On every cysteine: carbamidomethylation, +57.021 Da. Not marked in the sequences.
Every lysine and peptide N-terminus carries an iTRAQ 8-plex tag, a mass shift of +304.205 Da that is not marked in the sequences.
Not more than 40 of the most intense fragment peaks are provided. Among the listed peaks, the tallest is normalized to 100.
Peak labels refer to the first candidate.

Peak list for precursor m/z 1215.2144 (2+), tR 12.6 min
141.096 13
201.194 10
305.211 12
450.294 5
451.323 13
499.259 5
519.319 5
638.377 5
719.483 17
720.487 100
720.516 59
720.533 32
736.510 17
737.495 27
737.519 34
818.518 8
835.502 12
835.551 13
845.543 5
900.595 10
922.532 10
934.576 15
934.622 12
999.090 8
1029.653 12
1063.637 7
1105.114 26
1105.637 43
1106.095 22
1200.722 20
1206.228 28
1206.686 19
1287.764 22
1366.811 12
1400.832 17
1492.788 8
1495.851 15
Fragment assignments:
mz,ion
451.323,y1
720.516,y3
835.551,y4
934.576,y5
1063.637,y6
1200.722,y7
1287.764,y8
1400.832,y9
737.519,b1
900.595,b2
1029.653,b3
1366.811,b6
1495.851,b7
818.518,y4-NH3
1206.228,prec-H2O++
1206.686,prec-NH3++
305.211,cleaved tag
Suggested sequence: KYELSHEVDLRK (near certain)
Formula: C88[13C]21H181N28[15N]3O30 | Theoretical neutral mass: 2428.4206 Da | Precursor error: -2.6 ppm | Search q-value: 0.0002 | Source protein: Lectin (Ahy_B09g098987, A0A444XSL0) | Residues the ladder does not order: L10-R11

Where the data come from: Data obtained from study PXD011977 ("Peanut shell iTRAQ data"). The sample analysed here came from Arachis hypogaea. Digestion: trypsin. Instrument: TripleTOF 5600.